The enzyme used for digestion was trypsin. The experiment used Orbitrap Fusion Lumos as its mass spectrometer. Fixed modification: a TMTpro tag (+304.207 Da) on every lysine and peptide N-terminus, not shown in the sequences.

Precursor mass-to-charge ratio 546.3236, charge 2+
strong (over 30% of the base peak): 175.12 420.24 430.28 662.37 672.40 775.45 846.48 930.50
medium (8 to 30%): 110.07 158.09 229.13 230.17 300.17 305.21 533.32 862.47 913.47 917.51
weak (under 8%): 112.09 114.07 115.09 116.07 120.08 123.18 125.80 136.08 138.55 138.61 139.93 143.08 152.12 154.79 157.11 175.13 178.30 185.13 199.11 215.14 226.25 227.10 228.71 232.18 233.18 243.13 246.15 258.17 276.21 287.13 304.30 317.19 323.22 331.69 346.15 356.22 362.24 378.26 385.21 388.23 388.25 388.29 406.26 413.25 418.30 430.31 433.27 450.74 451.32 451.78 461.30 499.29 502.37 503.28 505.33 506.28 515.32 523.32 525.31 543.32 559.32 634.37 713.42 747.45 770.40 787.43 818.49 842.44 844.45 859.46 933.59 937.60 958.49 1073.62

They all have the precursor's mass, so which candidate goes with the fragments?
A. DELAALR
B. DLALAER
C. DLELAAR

Candidate C. How many b and y ions does each candidate match? 6 for A, 6 for B and 11 for C.

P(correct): 99%
Fragment matches: 175.12 y1, 246.15 y2, 317.19 y3, 430.28 y4, 559.32 y5, 672.40 y6, 420.24 b1, 533.32 b2, 662.37 b3, 775.45 b4, 846.48 b5, 157.11 y1-H2O, 158.09 y1-NH3, 229.13 y2-NH3, 300.17 y3-NH3, 413.25 y4-NH3, 505.33 a2, 634.37 a3, 747.45 a4, 818.49 a5, 115.09 int. AA-CO, 143.08 int. AA, 185.13 int. LA, 215.14 int. LE-CO, 243.13 int. LE, 356.22 int. LEL, 385.21 int. ELAA, 112.09 R-NH3 immonium, 305.21 intact tag